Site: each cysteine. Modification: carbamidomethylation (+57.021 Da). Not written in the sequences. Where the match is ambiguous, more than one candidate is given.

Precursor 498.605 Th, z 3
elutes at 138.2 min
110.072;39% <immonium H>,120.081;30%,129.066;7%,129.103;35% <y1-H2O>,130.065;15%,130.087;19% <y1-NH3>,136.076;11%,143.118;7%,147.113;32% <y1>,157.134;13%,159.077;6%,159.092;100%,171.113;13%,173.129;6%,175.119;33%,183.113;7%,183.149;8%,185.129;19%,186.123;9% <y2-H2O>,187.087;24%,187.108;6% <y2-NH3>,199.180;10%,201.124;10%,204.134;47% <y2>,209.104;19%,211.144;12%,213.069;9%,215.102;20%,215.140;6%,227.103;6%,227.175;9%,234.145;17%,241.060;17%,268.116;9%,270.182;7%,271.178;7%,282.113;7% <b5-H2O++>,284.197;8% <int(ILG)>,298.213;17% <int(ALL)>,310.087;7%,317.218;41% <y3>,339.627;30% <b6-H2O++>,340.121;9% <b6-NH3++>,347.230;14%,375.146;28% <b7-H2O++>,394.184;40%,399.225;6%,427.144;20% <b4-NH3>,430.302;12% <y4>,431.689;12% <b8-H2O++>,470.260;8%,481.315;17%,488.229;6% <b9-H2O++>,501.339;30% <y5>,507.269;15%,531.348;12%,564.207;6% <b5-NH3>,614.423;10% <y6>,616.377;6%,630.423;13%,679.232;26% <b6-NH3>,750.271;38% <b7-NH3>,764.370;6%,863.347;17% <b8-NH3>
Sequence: QEDAHDALLAILGK
Assignment confidence: 90%
Formula: C65H108N18O22
Matched intensity: 46%
Cleavages seen: 6 of 13
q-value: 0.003
Protein: Ubiquitin carboxyl-terminal hydrolase 36 (CELE_T22F3.2, H2L010)
Residues: 164-177
Taxon: Caenorhabditis elegans
Neutral mass: 1492.793 Da

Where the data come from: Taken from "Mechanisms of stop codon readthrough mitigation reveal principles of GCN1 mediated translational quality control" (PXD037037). Species listed for the study: Caenorhabditis elegans and Homo sapiens. Enzymatic digestion was performed using trypsin. The peptide ions were fragmented by HCD; the mass spectrometer was Q Exactive HF.